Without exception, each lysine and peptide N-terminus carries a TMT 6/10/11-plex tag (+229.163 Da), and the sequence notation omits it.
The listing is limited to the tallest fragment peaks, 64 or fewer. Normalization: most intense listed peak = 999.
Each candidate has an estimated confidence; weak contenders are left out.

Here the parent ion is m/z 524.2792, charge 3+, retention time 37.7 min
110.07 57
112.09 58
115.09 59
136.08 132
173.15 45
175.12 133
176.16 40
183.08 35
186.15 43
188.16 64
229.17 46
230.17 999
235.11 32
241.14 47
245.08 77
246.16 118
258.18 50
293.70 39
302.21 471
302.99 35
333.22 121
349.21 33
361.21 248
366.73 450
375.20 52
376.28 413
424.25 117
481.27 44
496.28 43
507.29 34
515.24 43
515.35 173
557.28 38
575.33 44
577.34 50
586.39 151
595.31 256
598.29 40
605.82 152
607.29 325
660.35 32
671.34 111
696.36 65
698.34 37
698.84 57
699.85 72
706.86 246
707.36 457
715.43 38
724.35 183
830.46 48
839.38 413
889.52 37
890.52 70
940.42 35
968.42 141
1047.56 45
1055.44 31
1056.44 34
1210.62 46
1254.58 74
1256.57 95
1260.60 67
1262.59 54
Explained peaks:
- y1, 376.28
- y3^2, 302.21
- y4^2, 366.73
- y5^2, 424.25
- y7, 1047.56
- y8, 1210.62
- y8^2, 605.82
- b1, 361.21
- b3, 595.31
- b4, 724.35
- b5, 839.38
- b6, 968.42
- b8^2, 598.29
- y2-NH3, 515.35
- y2-NH3^2, 258.18
- y3-NH3, 586.39
- y3-NH3^2, 293.70
- y4-NH3, 715.43
- y5-NH3, 830.46
- a1, 333.22
- a2, 496.28
- a4, 696.36
- a6, 940.42
- internal YA, 235.11
- internal ED, 245.08
- imm. R-NH3, 112.09
- imm. Y, 136.08
- tag ion, 230.17
Call: MYAEDEARK
Conf.: very high, 99%
Modifications: only the fixed ones
Chemical formula: C62[13C]8H113N15[15N]2O21S
Theoretical neutral mass: 1569.8227 Da
Precursor error: -4.4 ppm
Backbone bonds with an ion: 7 of 8
Protein match: Acylphosphatase-2 (ACYP2, P00818)
Location: 25-33
Organism: Equus caballus
Neutral mass: 1569.816 Da
Stretches of unproven order: A7-R8

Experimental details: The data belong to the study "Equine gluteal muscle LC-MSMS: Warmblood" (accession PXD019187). Species sampled: Equus caballus. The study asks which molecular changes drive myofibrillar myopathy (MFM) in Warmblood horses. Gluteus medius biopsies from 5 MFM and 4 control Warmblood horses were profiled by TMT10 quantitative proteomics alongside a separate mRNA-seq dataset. Conditions of this sample: strain: Warmblood; material: gluteus medius muscle; mixed groups: myofibrillar myopathy and control horses in one TMT10 set; extract: RIPA buffer protein extract, tryptic peptides. Digestion: trypsin. The experiment used Q Exactive HF as its mass spectrometer.